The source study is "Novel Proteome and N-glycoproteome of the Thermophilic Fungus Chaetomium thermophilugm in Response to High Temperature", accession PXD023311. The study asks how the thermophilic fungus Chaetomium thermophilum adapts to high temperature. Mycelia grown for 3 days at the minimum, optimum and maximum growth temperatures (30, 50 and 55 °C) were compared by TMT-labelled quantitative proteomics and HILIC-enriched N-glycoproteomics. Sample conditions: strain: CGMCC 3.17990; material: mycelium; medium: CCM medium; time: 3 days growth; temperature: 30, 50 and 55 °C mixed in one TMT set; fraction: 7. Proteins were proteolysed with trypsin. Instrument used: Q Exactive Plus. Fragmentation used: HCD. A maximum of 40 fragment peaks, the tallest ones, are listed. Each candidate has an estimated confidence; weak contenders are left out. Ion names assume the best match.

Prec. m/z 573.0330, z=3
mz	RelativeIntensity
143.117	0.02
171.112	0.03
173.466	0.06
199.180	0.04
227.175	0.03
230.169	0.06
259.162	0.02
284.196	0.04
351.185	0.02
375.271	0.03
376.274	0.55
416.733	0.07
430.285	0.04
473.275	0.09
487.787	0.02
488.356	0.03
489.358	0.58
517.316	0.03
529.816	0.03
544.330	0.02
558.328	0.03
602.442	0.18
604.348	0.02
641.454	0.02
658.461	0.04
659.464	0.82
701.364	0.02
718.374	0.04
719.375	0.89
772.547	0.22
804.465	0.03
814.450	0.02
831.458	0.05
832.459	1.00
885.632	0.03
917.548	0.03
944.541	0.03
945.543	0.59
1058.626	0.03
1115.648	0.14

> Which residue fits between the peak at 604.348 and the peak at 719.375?
The step is 115.027; aspartate (D) has residue mass 115.027 and matches it.

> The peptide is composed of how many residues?
12 residues in total.

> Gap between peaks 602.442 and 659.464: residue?
The spacing of 57.022 matches glycine (G), whose residue mass is 57.021.

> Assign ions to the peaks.
ion	m/z
b6	832.459
b5	719.375
y4	659.464
b7	945.543
y2	489.358
y1	376.274
y5	772.547
y3	602.442
b9	1115.648
intact tag	230.169
LLG internal	284.196
IL-CO internal	199.180
b2	430.285
a6	804.465
b8	1058.626
IL internal	227.175
a7	917.548
y6	885.632
b3	517.316
LG internal	171.112
b4	604.348
b5-H2O	701.364
LG-CO internal	143.117
b6-H2O	814.450
y4-H2O	641.454

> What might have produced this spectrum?
(tmt)-SISSDILLGLLK(tmt) (confidence 99%)

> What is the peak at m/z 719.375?
The ion b5 gives the peak at m/z 719.375; it corresponds to the first 5 residues (SISSD), charge 1+.

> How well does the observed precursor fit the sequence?
Since the calculated m/z is 573.0340, the error works out to -1.8 ppm.